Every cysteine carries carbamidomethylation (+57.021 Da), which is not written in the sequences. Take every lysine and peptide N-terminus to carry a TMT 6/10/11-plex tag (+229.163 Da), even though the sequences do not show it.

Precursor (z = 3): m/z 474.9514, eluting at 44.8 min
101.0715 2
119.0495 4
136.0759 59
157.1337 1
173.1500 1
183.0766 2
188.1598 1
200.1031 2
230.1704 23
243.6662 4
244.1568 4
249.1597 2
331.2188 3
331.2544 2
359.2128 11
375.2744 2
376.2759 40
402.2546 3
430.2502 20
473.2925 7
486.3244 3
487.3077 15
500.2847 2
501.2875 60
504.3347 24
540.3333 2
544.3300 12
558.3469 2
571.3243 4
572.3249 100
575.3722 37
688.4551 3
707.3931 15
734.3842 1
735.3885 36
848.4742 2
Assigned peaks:
- 376.2759: y1 +K
- 504.3347: y2 +Q
- 575.3722: y3 +A
- 688.4551: y4 +I
- 359.2128: b1 +E
- 430.2502: b2 +A
- 501.2875: b3 +A
- 572.3249: b4 +A
- 735.3885: b5 +Y
- 848.4742: b6 +I
- 486.3244: y2-18
- 487.3077: y2-17
- 244.1568: y2-17^2
- 558.3469: y3-17
- 331.2188: a1
- 402.2546: a2
- 473.2925: a3
- 544.3300: a4
- 707.3931: a5
- 200.1031: internal AQ
- 101.0715: imm Q
- 136.0759: imm Y
- 230.1704: cleaved tag
Potential peptides:
* EAAAYIAQK - 0.99
Molecular formula: C59[13C]8H109N13[15N]2O18
Intensity explained: 94%
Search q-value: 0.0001
Protein: Myomesin-1 (Myom1, Q62234)
Organism: Mus musculus
Order not shown by the fragments: none

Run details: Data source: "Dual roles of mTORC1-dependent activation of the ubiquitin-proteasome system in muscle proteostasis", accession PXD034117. Sample from Mus musculus. Recorded for this sample: material: skeletal muscle. The proteins were cleaved with trypsin. MS used: Q Exactive HF.